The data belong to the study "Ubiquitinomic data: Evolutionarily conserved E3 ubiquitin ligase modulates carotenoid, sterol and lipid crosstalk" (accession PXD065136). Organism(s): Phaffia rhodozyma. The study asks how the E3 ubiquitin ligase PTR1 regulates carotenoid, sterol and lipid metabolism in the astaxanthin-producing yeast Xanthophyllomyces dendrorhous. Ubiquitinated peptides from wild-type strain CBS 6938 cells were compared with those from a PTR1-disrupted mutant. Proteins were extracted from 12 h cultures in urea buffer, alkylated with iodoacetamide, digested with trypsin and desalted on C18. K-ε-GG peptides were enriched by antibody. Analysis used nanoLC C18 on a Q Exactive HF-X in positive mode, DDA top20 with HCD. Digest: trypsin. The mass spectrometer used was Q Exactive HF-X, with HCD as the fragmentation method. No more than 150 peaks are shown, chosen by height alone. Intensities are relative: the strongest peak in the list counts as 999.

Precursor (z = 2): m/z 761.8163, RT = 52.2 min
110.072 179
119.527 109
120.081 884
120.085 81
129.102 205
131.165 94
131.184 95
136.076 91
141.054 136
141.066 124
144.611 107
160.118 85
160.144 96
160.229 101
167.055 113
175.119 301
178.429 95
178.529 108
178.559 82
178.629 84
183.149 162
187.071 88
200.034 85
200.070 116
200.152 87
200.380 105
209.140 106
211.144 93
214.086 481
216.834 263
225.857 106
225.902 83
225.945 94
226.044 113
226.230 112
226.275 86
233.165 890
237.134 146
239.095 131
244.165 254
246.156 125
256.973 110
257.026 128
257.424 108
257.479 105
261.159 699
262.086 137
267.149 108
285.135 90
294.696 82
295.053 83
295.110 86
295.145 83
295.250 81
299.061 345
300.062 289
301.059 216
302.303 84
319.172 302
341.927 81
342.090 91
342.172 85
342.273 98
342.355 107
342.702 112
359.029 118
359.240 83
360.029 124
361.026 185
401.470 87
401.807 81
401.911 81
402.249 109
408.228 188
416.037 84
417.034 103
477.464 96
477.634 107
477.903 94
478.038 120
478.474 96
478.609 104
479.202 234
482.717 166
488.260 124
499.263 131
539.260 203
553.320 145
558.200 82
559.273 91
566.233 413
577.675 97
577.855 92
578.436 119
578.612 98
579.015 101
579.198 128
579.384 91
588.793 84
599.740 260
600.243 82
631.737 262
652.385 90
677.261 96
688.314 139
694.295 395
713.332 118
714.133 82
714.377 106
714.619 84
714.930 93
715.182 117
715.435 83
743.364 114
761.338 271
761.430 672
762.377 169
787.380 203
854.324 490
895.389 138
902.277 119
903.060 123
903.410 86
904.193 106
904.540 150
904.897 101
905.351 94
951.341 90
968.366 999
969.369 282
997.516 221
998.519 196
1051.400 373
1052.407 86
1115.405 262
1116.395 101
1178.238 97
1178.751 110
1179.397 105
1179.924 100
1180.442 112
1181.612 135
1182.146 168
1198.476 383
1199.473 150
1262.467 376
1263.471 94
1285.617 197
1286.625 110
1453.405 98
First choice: IFFM(+15.99)NC(+57.02)QSC(+57.02)GSR
How sure: high
Elemental formula: C62H95N19O20S3; Calculated mass: 1521.6163 Da; Intensity explained: 35%; Cleavages seen: 9 of 11; Order not fixed by the main ion series: I1-F2, G10-S11
Peak labels: 968.366 (y8), 233.165 (a2), 120.081 (Imm-F), 261.159 (b2), 854.324 (y7), 566.233 (y5), 694.295 (y6), 1198.476 (y10-CH4SO), 1262.467 (y10), 1051.400 (y9-CH4SO), 319.172 (y3), 175.119 (y1), 969.369 (y8 isotope), 1115.405 (y9), 631.737 (y10++), 599.740 (y10-CH4SO++), 479.202 (y4), 408.228 (b3), 1199.473 (y10-CH4SO isotope), 677.261 (y6-NH3), 1263.471 (y10 isotope), 951.341 (y8-NH3), 1052.407 (y9-CH4SO isotope), 558.200 (y9++), 600.243 (y10-CH4SO++ isotope)